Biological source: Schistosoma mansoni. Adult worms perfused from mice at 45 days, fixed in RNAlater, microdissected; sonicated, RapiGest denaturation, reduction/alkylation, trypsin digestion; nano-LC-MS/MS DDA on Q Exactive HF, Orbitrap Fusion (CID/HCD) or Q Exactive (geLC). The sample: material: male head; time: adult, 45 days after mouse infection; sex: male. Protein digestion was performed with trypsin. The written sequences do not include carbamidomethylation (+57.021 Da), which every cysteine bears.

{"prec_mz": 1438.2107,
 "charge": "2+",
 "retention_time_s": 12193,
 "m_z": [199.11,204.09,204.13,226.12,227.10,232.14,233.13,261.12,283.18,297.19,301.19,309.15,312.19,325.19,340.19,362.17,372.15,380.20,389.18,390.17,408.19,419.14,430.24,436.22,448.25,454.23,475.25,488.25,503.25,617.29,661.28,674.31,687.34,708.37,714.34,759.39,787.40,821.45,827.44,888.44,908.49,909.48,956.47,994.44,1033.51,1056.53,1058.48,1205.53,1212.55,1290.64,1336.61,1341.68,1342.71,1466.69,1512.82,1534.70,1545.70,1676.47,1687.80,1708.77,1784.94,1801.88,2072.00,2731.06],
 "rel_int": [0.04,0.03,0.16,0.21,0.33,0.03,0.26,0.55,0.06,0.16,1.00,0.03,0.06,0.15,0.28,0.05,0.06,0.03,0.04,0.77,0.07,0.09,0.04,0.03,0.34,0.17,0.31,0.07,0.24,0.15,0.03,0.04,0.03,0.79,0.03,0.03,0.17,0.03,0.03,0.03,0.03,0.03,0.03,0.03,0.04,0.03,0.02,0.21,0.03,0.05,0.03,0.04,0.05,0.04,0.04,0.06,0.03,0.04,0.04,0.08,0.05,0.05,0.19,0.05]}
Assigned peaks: 204.13 -> y2 +GK, 301.19 -> y3 +P, 448.25 -> y4 +F, 708.37 -> y6 +PY, 821.45 -> y7 +L, 908.49 -> y8 +S, 261.12 -> b2 +YP, 390.17 -> b3 +E, 503.25 -> b4 +I, 827.44 -> b8, 956.47 -> b9 +E, 283.18 -> y3-18, 430.24 -> y4-18, 372.15 -> b3-18, 233.13 -> a2, 362.17 -> a3, 475.25 -> a4, 199.11 -> PE-28 internal, 226.12 -> PGA internal, 227.10 -> PE internal, 325.19 -> PGAV internal, 340.19 -> PEI internal, 408.19 -> PYF internal, 419.14 -> TSDD internal, 454.23 -> PGAVE internal, 617.29 -> PGAVEY internal
Ranking:
- YPEIPGAVEYGITSDDLFSLPYFPGK, probability 0.90
Modifications: none; Precursor error: +2.2 ppm; Share of listed intensity explained: 75%; Bond coverage: 11 of 25; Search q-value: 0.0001; Measured neutral mass: 2874.407 Da; Order not fixed by the main ion series: Y1-P2, P5-V8, Y10-F18, P21-Y22, G25-K26